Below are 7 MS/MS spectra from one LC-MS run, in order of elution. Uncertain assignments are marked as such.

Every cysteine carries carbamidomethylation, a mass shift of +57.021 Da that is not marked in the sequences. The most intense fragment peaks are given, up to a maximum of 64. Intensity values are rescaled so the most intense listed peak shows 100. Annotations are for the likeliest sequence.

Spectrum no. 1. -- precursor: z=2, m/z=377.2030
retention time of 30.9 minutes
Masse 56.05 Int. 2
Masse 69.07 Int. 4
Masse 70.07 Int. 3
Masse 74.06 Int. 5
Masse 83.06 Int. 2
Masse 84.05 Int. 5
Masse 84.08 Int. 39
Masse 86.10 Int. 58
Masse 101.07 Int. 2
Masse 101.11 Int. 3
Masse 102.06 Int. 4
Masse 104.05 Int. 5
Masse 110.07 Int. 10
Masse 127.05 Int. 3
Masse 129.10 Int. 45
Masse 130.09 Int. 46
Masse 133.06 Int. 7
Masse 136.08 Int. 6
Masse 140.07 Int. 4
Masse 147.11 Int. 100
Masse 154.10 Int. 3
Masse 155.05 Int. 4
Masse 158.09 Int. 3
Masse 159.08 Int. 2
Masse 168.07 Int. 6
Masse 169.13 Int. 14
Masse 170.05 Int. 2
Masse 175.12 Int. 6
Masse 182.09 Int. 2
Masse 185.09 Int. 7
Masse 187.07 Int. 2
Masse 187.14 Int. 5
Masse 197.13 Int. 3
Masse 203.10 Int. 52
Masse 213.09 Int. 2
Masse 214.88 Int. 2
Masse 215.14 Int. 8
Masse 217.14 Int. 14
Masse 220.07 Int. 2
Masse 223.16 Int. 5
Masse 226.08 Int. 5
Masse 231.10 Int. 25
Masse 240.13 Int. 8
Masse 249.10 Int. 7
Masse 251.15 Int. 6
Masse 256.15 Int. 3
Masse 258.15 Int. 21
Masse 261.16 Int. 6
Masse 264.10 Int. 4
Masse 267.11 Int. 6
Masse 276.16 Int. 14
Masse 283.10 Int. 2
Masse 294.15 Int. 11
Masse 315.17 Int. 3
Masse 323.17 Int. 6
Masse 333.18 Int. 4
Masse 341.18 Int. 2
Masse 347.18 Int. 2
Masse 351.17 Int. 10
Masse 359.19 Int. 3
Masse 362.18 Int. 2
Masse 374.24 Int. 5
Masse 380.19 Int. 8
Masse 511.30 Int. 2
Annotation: none made
Proposed peptide: no reliable match

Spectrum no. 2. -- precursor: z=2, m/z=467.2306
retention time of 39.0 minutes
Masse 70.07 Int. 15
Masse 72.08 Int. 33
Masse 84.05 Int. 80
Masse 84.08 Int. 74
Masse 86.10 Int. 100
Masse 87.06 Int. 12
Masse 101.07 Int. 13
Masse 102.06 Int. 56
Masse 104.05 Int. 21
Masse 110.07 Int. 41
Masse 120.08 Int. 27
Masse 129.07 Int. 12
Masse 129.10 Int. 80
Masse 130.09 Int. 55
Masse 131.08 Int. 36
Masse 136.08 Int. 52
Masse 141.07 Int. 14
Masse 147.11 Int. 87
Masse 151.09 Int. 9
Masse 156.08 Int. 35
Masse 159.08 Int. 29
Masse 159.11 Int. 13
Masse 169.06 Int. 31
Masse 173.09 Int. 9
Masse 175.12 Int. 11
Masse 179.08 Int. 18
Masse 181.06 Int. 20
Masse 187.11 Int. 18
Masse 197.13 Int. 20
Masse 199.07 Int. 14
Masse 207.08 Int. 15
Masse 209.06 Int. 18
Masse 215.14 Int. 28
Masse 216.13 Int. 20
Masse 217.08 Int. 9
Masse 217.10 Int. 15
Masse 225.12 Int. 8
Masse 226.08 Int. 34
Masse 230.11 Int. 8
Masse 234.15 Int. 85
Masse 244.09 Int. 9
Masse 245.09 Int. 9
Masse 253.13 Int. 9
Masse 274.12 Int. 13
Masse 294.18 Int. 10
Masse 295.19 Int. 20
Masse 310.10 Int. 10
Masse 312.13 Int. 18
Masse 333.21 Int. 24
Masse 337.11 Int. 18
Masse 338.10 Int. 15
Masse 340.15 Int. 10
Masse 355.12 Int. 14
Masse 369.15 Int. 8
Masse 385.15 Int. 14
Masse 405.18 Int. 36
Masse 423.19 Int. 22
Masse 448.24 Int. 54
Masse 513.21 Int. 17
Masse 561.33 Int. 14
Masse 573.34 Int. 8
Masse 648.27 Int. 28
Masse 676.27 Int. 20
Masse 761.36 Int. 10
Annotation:
72.08 → V immonium
84.05 → E-H2O immonium
84.08 → K-NH3 immonium
86.10 → L/I immonium
87.06 → N immonium
102.06 → a1
129.10 → y1-H2O
130.09 → y1-NH3
147.11 → y1
216.13 → y2-H2O
226.08 → b2-H2O
234.15 → y2
244.09 → b2
333.21 → y3
355.12 → b3-H2O
448.24 → y4
561.33 → y5
Proposed peptide: ENEIDVSK
Probability: 0.98
Modified residues: none
Bonds covered: 6 of 7
Order not shown by the fragments: E1-N2

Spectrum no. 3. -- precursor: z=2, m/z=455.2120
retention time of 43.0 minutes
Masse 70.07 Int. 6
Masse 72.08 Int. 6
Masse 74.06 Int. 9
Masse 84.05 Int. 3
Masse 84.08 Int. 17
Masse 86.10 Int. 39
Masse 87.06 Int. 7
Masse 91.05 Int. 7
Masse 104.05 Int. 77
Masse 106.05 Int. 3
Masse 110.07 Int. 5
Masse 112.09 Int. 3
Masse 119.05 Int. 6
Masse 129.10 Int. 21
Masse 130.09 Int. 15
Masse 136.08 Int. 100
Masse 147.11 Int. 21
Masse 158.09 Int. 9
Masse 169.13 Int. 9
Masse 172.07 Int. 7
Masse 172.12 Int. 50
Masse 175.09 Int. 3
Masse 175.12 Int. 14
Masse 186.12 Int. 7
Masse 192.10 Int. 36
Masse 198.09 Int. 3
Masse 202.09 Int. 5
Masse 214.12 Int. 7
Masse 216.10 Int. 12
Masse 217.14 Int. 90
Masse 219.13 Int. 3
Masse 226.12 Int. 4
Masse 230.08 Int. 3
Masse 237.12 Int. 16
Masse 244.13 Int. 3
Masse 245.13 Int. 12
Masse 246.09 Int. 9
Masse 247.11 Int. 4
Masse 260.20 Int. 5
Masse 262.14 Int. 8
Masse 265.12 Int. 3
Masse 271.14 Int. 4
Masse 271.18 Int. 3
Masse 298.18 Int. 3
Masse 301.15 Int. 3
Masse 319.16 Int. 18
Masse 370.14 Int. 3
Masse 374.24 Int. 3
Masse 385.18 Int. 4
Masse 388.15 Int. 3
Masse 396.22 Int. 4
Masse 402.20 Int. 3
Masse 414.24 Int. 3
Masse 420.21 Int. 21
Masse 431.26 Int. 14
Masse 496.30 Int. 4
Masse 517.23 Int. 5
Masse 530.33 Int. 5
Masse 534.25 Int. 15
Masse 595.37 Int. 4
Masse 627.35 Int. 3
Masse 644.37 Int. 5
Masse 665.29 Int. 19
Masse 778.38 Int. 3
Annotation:
84.05 → E-H2O immonium
84.08 → K-NH3 immonium
86.10 → L/I immonium
87.06 → N immonium
104.05 → M immonium
129.10 → y1-H2O
130.09 → y1-NH3
147.11 → y1
217.14 → a2
245.13 → b2
665.29 → y5
778.38 → y6
Proposed peptide: MINEM[+15.9949]QK
Probability: 0.25
Competing matches: anything else (confidence 0.75)
Probable co-eluting peptide: YTNVGNLK (2+, m/z 454.75): y2 260.20, b2 265.12, y3 374.24, y4 431.26, y5 530.33, y6 644.37

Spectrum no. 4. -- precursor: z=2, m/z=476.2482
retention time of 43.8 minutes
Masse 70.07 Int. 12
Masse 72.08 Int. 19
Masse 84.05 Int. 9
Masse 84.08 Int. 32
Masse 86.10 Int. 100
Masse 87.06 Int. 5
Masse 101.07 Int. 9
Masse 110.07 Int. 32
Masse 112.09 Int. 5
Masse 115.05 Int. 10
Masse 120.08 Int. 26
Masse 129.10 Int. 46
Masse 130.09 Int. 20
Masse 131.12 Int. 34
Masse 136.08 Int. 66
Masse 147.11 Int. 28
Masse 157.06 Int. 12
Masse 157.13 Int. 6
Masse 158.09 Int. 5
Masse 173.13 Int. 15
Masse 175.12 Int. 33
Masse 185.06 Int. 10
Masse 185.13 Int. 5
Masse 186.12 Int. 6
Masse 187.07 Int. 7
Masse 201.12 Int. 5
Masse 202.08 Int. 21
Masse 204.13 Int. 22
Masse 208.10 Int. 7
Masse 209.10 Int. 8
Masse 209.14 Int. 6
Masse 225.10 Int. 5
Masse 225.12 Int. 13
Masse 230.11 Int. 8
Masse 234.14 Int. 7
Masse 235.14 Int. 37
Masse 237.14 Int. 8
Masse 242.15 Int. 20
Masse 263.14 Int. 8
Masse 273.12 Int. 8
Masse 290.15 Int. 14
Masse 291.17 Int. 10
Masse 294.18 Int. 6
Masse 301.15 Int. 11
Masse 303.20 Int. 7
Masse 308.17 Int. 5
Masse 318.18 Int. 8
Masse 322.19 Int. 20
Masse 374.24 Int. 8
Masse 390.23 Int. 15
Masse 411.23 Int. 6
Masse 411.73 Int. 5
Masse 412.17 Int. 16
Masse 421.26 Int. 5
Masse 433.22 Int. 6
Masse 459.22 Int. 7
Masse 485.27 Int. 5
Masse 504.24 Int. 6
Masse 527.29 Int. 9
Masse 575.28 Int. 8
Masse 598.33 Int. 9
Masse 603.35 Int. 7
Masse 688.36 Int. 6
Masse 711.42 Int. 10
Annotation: none made
Proposed peptide: not identified

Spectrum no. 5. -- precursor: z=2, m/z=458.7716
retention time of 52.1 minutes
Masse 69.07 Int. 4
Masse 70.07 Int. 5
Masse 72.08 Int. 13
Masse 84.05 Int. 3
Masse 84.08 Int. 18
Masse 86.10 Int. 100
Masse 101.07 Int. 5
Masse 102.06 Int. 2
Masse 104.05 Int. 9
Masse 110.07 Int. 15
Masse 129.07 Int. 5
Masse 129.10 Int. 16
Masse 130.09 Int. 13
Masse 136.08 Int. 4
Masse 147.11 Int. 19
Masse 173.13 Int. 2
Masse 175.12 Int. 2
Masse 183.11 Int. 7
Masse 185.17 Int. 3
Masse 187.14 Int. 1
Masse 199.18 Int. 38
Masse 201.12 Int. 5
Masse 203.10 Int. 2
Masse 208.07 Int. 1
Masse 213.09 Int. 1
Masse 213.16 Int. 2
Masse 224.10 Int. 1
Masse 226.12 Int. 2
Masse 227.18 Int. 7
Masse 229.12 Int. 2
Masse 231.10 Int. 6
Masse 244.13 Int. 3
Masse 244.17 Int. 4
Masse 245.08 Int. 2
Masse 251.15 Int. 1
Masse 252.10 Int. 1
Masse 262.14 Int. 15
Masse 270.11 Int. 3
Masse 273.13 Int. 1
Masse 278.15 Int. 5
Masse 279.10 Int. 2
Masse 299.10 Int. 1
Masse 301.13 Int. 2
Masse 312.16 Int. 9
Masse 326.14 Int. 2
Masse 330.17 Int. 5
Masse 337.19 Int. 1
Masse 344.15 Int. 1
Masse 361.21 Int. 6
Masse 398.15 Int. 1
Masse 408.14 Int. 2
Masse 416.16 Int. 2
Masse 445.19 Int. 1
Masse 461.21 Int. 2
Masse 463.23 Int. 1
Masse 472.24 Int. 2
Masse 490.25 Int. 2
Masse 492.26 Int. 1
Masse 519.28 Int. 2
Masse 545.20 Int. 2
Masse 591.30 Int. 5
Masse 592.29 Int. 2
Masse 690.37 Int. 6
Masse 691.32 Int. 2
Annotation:
72.08 → V immonium
84.05 → E-H2O immonium
84.08 → K-NH3 immonium
86.10 → L/I immonium
102.06 → E immonium
129.10 → y1-H2O
130.09 → y1-NH3
147.11 → y1
173.13 → a2
183.11 → b2-H2O
185.17 → VI-CO internal
201.12 → b2
213.16 → VI internal
244.13 → y2-H2O
262.14 → y2
361.21 → y3
Proposed peptide: TVIELVDK
Probability: 0.40
Competing matches: anything else (confidence 0.60)

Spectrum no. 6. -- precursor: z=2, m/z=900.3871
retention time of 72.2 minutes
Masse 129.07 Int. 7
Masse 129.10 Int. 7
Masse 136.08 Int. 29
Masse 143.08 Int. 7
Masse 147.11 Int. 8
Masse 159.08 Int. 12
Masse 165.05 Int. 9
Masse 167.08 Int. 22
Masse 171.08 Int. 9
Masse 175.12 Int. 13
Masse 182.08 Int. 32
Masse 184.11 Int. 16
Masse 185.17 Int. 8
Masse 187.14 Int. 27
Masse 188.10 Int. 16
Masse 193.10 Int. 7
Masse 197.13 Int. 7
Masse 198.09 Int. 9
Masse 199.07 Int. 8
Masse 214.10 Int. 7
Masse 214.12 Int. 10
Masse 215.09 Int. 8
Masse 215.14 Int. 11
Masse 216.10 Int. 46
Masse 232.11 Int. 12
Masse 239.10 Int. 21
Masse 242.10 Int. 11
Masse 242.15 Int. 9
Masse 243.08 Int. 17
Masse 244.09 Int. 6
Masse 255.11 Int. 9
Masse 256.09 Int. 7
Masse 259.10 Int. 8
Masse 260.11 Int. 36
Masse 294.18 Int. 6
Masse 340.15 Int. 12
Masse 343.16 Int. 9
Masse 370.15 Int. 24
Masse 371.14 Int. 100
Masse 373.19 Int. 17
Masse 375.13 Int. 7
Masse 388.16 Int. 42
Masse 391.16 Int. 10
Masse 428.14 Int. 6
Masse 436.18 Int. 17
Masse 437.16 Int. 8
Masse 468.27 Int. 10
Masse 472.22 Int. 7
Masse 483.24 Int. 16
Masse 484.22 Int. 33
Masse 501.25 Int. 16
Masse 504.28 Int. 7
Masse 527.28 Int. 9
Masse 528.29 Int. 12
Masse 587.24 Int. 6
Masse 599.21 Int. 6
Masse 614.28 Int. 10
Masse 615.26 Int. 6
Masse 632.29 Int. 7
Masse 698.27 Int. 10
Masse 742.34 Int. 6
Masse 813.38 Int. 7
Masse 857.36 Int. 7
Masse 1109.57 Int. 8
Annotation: none made
Proposed peptide: unidentified

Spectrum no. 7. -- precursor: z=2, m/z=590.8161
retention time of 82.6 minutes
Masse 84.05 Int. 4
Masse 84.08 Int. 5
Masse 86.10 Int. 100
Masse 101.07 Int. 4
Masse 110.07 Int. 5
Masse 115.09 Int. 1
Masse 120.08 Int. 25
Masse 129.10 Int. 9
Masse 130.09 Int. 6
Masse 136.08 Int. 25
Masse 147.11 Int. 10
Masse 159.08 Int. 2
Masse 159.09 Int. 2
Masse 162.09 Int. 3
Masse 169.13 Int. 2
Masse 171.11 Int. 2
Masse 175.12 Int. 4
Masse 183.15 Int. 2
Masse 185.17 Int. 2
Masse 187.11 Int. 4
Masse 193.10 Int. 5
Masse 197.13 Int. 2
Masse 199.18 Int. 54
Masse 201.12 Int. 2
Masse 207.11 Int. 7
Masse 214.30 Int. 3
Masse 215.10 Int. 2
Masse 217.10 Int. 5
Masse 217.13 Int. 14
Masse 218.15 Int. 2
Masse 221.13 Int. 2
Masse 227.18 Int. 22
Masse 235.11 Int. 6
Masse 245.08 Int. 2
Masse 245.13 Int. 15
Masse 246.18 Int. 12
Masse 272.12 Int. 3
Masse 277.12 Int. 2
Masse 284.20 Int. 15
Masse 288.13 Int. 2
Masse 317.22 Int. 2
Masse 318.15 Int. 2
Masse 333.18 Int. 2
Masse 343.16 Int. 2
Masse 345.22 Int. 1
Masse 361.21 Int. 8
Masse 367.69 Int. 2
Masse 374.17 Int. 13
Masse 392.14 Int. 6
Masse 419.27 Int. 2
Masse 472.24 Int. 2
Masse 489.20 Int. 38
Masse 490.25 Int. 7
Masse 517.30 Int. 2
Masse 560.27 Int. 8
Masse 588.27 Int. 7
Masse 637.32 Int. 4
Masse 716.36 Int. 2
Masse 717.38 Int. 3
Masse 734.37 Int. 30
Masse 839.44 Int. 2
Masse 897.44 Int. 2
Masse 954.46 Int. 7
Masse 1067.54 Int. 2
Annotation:
84.05 → E-H2O immonium
84.08 → K-NH3 immonium
86.10 → L/I immonium
101.07 → Q immonium
110.07 → H immonium
129.10 → y1-H2O
130.09 → y1-NH3
147.11 → y1
171.11 → b2
201.12 → y2-NH3
218.15 → y2
284.20 → b3
333.18 → y3
897.44 → y8
Proposed peptide: IGLQIHGEDAK
Probability: 0.30
Competing matches: anything else (confidence 0.70)

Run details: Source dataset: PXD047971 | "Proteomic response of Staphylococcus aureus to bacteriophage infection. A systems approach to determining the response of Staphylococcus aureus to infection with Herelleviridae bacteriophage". Organism: Staphylococcus aureus. Recorded for this sample: strain: SA191REV (sequence type 239); material: cells; medium: LB. Protease used: trypsin. Acquisition instrument: Q Exactive HF.